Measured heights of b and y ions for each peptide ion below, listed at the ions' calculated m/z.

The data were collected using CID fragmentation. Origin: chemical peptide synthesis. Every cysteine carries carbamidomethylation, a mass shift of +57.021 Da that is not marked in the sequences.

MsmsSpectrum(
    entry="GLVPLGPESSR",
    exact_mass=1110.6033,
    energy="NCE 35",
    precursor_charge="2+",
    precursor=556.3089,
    mass_to_charge=[171.113, 175.119, 262.151, 270.181, 288.143, 349.183, 367.234, 421.722, 471.256, 478.226, 480.318, 527.798, 537.340, 575.278, 632.300, 634.392, 745.384, 763.435, 842.437, 850.467, 937.499, 941.505, 1054.589],
    RelativeIntensity=[2, 1, 1, 15, 1, 1, 1, 100, 9, 1, 3, 4, 5, 4, 5, 1, 1, 1, 60, 1, 1, 1, 1],
    label=["b2", "y1", "y2", "b3", "y5 2+", "y3", "b4", "y8 2+", "y9 2+", "y4", "b5", "y10 2+", "b6", "y5", "y6", "b7", "y7", "b8", "y8", "b9", "b10", "y9", "y10"]
)

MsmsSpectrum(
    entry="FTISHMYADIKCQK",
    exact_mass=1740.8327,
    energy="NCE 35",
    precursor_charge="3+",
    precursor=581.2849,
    mass_to_charge=[218.105, 249.123, 275.171, 282.152, 293.653, 338.694, 359.173, 362.207, 396.208, 431.726, 435.202, 440.705, 449.239, 476.223, 513.258, 533.737, 563.297, 586.298, 590.279, 647.308, 654.326, 676.381, 690.824, 717.339, 734.342, 747.366, 791.408, 797.889, 798.371, 862.445, 880.402, 951.439, 1025.508, 1066.466, 1156.549, 1179.550, 1307.645, 1467.676],
    RelativeIntensity=[1, 6, 1, 1, 1, 50, 1, 1, 2, 4, 11, 1, 2, 1, 3, 4, 21, 1, 1, 18, 1, 4, 52, 2, 3, 100, 3, 24, 24, 4, 1, 2, 1, 18, 1, 2, 1, 1],
    label=["y3 2+", "b2", "y2", "y4 2+", "b5 2+", "y5 2+", "b6 2+", "b3", "y6 2+", "y7 2+", "y3", "b7 2+", "b4", "b8 2+", "y8 2+", "b9 2+", "y4", "b5", "b10 2+", "y10 2+", "b11 2+", "y5", "y11 2+", "b6", "b12 2+", "y12 2+", "y6", "y13 2+", "b13 2+", "y7", "b7", "b8", "y8", "b9", "y9", "b10", "b11", "b12"]
)

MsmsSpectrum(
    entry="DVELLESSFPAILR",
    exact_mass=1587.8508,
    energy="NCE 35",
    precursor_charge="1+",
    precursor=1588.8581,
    mass_to_charge=[457.229, 472.324, 569.377, 570.313, 699.356, 716.445, 786.388, 803.477, 873.420, 890.509, 1019.552, 1020.488, 1117.541, 1132.636, 1188.578, 1245.720, 1301.662, 1374.763, 1414.746, 1473.831],
    RelativeIntensity=[2, 2, 17, 16, 18, 14, 13, 9, 14, 100, 6, 9, 1, 5, 1, 44, 2, 2, 3, 37],
    label=["b4", "y4", "y5", "b5", "b6", "y6", "b7", "y7", "b8", "y8", "y9", "b9", "b10", "y10", "b11", "y11", "b12", "y12", "b13", "y13"]
)

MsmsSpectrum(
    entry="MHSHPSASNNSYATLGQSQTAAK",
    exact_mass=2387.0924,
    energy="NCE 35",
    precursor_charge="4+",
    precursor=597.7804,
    mass_to_charge=[197.422, 218.150, 226.432, 247.102, 250.111, 269.107, 279.122, 289.187, 303.166, 317.136, 339.145, 355.151, 356.139, 367.196, 374.663, 384.161, 390.235, 395.706, 418.179, 452.248, 462.195, 475.201, 493.198, 495.877, 502.772, 518.293, 532.222, 533.572, 538.291, 552.579, 575.738, 590.250, 605.325, 624.276, 657.270, 663.338, 666.962, 677.282, 692.789, 700.645, 707.338, 720.360, 724.324, 733.384, 743.312, 748.003, 748.320, 753.025, 777.381, 790.405, 799.854, 820.897, 828.365, 835.352, 856.416, 892.394, 899.932, 903.489, 948.458, 949.394, 1004.537, 1050.464, 1063.437, 1075.574, 1085.982, 1238.638, 1313.533, 1325.670],
    RelativeIntensity=[1, 8, 1, 1, 1, 5, 1, 6, 1, 2, 3, 2, 18, 6, 2, 5, 14, 8, 2, 12, 16, 5, 19, 39, 10, 32, 7, 26, 10, 68, 29, 7, 21, 31, 20, 2, 7, 1, 21, 24, 3, 5, 39, 23, 58, 49, 49, 4, 1, 100, 20, 2, 8, 1, 2, 7, 1, 8, 1, 2, 6, 1, 1, 3, 1, 1, 1, 1],
    label=["b5 3+", "y2", "b6 3+", "b4 2+", "b7 3+", "b2", "b8 3+", "y3", "y6 2+", "b9 3+", "b6 2+", "b10 3+", "b3", "y7 2+", "b7 2+", "b11 3+", "y4", "y8 2+", "b8 2+", "y9 2+", "b13 3+", "b9 2+", "b4", "b14 3+", "y10 2+", "y5", "b10 2+", "b15 3+", "y11 2+", "b16 3+", "b11 2+", "b5", "y6", "b18 3+", "b12 2+", "y13 2+", "b19 3+", "b6", "b13 2+", "b20 3+", "y21 3+", "y14 2+", "b21 3+", "y7", "b14 2+", "b22 3+", "b7", "y22 3+", "y15 2+", "y8", "b15 2+", "y16 2+", "b16 2+", "b8", "y17 2+", "b17 2+", "y18 2+", "y9", "y19 2+", "b9", "y10", "b20 2+", "b10", "y11", "b21 2+", "y12", "b12", "y13"]
)

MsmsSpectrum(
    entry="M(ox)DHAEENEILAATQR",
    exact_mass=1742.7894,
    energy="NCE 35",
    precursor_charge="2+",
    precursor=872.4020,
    mass_to_charge=[263.070, 303.178, 400.129, 404.225, 422.151, 451.259, 471.166, 475.262, 508.280, 543.214, 546.299, 600.208, 635.274, 637.323, 659.383, 721.317, 729.251, 741.371, 772.468, 785.346, 901.510, 972.336, 1015.553, 1085.420, 1144.596, 1198.505, 1269.542, 1273.638, 1340.579, 1344.675, 1441.626, 1481.734, 1569.685, 1596.761],
    RelativeIntensity=[1, 6, 11, 15, 5, 4, 16, 34, 8, 5, 45, 24, 2, 4, 52, 5, 14, 100, 24, 11, 15, 16, 30, 27, 46, 21, 27, 44, 23, 43, 5, 1, 2, 2],
    label=["b2", "y2", "b3", "y3", "b7 2+", "y8 2+", "b4", "y4", "y9 2+", "b9 2+", "y5", "b5", "b11 2+", "y11 2+", "y6", "b13 2+", "b6", "y13 2+", "y7", "b14 2+", "y8", "b8", "y9", "b9", "y10", "b10", "b11", "y11", "b12", "y12", "b13", "y13", "b14", "y14"]
)

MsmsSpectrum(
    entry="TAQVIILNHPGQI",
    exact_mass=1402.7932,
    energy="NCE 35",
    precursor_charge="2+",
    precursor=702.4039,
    mass_to_charge=[260.160, 301.151, 317.182, 400.219, 414.235, 446.256, 513.303, 544.317, 551.294, 552.332, 572.827, 616.362, 626.387, 636.857, 651.880, 665.337, 739.471, 778.421, 853.514, 891.505, 990.573, 1004.589, 1087.626, 1103.657, 1144.647, 1231.716, 1272.706],
    RelativeIntensity=[2, 12, 1, 26, 58, 1, 51, 1, 37, 8, 2, 25, 59, 49, 1, 91, 44, 100, 24, 94, 78, 58, 1, 18, 2, 1, 1],
    label=["y2", "b3", "y3", "b4", "y4", "y8 2+", "b5", "b10 2+", "y5", "y10 2+", "b11 2+", "y11 2+", "b6", "b12 2+", "y12 2+", "y6", "b7", "y7", "b8", "y8", "b9", "y9", "b10", "y10", "b11", "y11", "b12"]
)

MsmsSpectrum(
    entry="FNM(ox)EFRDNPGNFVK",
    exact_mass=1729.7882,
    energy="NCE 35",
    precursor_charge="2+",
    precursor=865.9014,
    mass_to_charge=[246.181, 262.119, 388.208, 393.250, 409.154, 478.700, 507.293, 538.197, 564.314, 584.248, 597.307, 612.759, 661.367, 669.780, 685.265, 735.346, 743.314, 775.410, 792.367, 792.849, 841.366, 890.437, 956.393, 1046.538, 1070.436, 1167.489, 1193.606, 1224.510, 1322.649, 1338.553, 1469.684, 1485.622, 1584.690],
    RelativeIntensity=[2, 4, 5, 12, 4, 1, 6, 5, 8, 2, 11, 11, 86, 38, 7, 40, 96, 100, 10, 41, 10, 12, 85, 13, 88, 8, 20, 10, 8, 19, 2, 22, 22],
    label=["y2", "b2", "y7 2+", "y3", "b3", "b7 2+", "y4", "b4", "y5", "b9 2+", "y10 2+", "b10 2+", "y6", "b11 2+", "b5", "y12 2+", "b12 2+", "y7", "y13 2+", "b13 2+", "b6", "y8", "b7", "y9", "b8", "b9", "y10", "b10", "y11", "b11", "y12", "b12", "b13"]
)

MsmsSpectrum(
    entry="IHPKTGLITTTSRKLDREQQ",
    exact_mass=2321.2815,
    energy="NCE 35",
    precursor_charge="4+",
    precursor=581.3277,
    mass_to_charge=[193.120, 251.150, 275.135, 306.166, 321.199, 338.156, 348.203, 358.200, 374.229, 387.211, 388.564, 394.698, 404.178, 417.575, 420.893, 430.771, 454.576, 469.609, 476.298, 481.295, 488.258, 512.307, 525.953, 531.819, 536.797, 550.002, 560.279, 588.344, 616.338, 625.859, 630.836, 634.367, 640.378, 675.306, 681.360, 683.392, 703.909, 726.078, 731.884, 737.073, 747.451, 767.957, 788.390, 788.426, 824.499, 844.968, 860.535, 873.479, 882.012, 916.485, 924.003, 961.583, 988.050, 1159.618],
    RelativeIntensity=[1, 79, 1, 1, 1, 1, 1, 1, 3, 1, 2, 1, 1, 1, 2, 9, 2, 3, 3, 3, 19, 2, 6, 2, 4, 8, 21, 1, 4, 2, 20, 2, 1, 5, 39, 4, 2, 9, 100, 12, 6, 2, 26, 26, 1, 2, 5, 17, 1, 8, 84, 1, 4, 1],
    label=["b5 3+", "b2", "y2", "y7 3+", "b9 3+", "y5 2+", "b3", "y8 3+", "b7 2+", "y9 3+", "b11 3+", "y6 2+", "y3", "b12 3+", "y10 3+", "b8 2+", "y11 3+", "b13 3+", "b4", "b9 2+", "y12 3+", "b14 3+", "y13 3+", "b10 2+", "y8 2+", "b15 3+", "y4", "b16 3+", "y16 3+", "b12 2+", "y10 2+", "b6", "b17 3+", "y5", "y11 2+", "b18 3+", "b13 2+", "b19 3+", "y12 2+", "y19 3+", "b7", "b14 2+", "y6", "y13 2+", "b15 2+", "y14 2+", "b8", "y15 2+", "b16 2+", "y7", "y16 2+", "b9", "y17 2+", "y9"]
)

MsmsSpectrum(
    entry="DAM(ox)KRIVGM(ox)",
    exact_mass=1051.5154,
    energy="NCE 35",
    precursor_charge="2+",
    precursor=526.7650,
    mass_to_charge=[166.053, 187.071, 223.075, 296.168, 322.143, 334.107, 360.215, 366.197, 415.731, 433.733, 435.227, 444.242, 462.202, 469.252, 591.328, 618.303, 719.423, 731.387, 830.455, 866.459, 887.477],
    RelativeIntensity=[8, 3, 21, 1, 10, 4, 3, 1, 15, 24, 6, 6, 2, 100, 19, 5, 15, 12, 26, 2, 11],
    label=["y1", "b2", "y2", "y5 2+", "y3", "b3", "y6 2+", "b6 2+", "b7 2+", "y7 2+", "y4", "b8 2+", "b4", "y8 2+", "y5", "b5", "y6", "b6", "b7", "y7", "b8"]
)

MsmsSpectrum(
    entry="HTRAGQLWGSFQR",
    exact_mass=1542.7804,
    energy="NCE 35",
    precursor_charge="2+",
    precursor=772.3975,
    mass_to_charge=[239.114, 303.178, 326.170, 395.215, 447.235, 450.246, 466.252, 504.262, 511.264, 523.274, 537.278, 547.778, 594.299, 651.332, 653.344, 685.342, 703.868, 780.379, 893.463, 950.495, 1007.517, 1021.521, 1078.543, 1094.549, 1149.580, 1241.617, 1305.681, 1369.676, 1406.729],
    RelativeIntensity=[11, 9, 11, 22, 4, 12, 10, 5, 14, 8, 55, 13, 41, 26, 42, 48, 56, 19, 30, 39, 27, 9, 28, 8, 100, 24, 6, 65, 1],
    label=["b2", "y2", "b6 2+", "b3", "y7 2+", "y3", "b4", "b9 2+", "y8 2+", "b5", "y4", "b10 2+", "y5", "b6", "y11 2+", "b12 2+", "y12 2+", "y6", "y7", "b8", "b9", "y8", "y9", "b10", "y10", "b11", "y11", "b12", "y12"]
)

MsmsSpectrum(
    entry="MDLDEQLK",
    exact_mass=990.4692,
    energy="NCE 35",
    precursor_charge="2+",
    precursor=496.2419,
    mass_to_charge=[147.113, 247.075, 260.197, 360.159, 373.208, 388.255, 430.722, 475.186, 517.298, 604.228, 632.325, 732.287, 745.409, 845.371, 860.436],
    RelativeIntensity=[2, 44, 4, 14, 4, 4, 1, 10, 15, 3, 43, 3, 100, 7, 56],
    label=["y1", "b2", "y2", "b3", "y6 2+", "y3", "y7 2+", "b4", "y4", "b5", "y5", "b6", "y6", "b7", "y7"]
)

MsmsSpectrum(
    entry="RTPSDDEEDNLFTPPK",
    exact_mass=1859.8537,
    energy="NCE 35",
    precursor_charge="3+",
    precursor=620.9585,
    mass_to_charge=[178.108, 244.166, 258.156, 279.138, 295.171, 341.218, 351.713, 355.209, 401.172, 408.734, 442.241, 442.266, 465.694, 466.248, 523.207, 530.769, 557.268, 580.229, 589.334, 595.290, 636.771, 652.804, 672.295, 702.419, 710.305, 710.317, 753.833, 760.829, 801.337, 802.360, 809.355, 816.461, 857.881, 930.380, 931.488, 1045.407, 1060.531, 1159.450, 1189.573, 1272.534, 1419.602, 1419.627],
    RelativeIntensity=[1, 4, 1, 1, 1, 49, 1, 1, 2, 1, 15, 15, 5, 5, 3, 2, 4, 4, 15, 1, 21, 1, 4, 5, 23, 23, 5, 100, 4, 2, 2, 2, 3, 1, 4, 1, 1, 1, 1, 1, 1, 1],
    label=["b3 2+", "y2", "b2", "b5 2+", "y5 2+", "y3", "y6 2+", "b3", "b7 2+", "y7 2+", "b4", "y4", "b8 2+", "y8 2+", "b9 2+", "y9 2+", "b5", "b10 2+", "y5", "y10 2+", "b11 2+", "y11 2+", "b6", "y6", "b12 2+", "y12 2+", "y13 2+", "b13 2+", "b7", "y14 2+", "b14 2+", "y7", "b15 2+", "b8", "y8", "b9", "y9", "b10", "y10", "b11", "b12", "y12"]
)

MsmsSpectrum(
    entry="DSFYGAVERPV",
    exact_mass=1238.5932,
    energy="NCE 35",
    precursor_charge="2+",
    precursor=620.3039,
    mass_to_charge=[203.066, 215.139, 300.179, 350.135, 364.208, 371.240, 445.740, 500.283, 513.198, 513.238, 519.274, 561.764, 562.790, 570.219, 599.351, 641.257, 670.388, 727.410, 740.325, 869.368, 890.473, 1025.469, 1037.542, 1122.521, 1124.573],
    RelativeIntensity=[1, 32, 1, 10, 1, 20, 2, 43, 32, 32, 11, 7, 5, 8, 34, 17, 11, 50, 27, 15, 22, 100, 2, 1, 1],
    label=["b2", "y2", "y5 2+", "b3", "y7 2+", "y3", "y8 2+", "y4", "b4", "b9 2+", "y9 2+", "b10 2+", "y10 2+", "b5", "y5", "b6", "y6", "y7", "b7", "b8", "y8", "b9", "y9", "b10", "y10"]
)

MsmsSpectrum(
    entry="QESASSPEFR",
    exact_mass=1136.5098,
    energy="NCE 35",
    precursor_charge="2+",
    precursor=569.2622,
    mass_to_charge=[175.119, 258.108, 318.161, 322.187, 345.140, 361.677, 397.196, 416.178, 440.712, 451.230, 503.210, 505.233, 548.283, 590.242, 635.315, 687.294, 722.347, 793.384, 816.337, 880.416, 963.405, 1009.458],
    RelativeIntensity=[4, 11, 1, 17, 5, 1, 3, 9, 9, 3, 7, 6, 100, 3, 66, 7, 98, 12, 5, 31, 3, 3],
    label=["y1", "b2", "y5 2+", "y2", "b3", "y6 2+", "y7 2+", "b4", "y8 2+", "y3", "b5", "y9 2+", "y4", "b6", "y5", "b7", "y6", "y7", "b8", "y8", "b9", "y9"]
)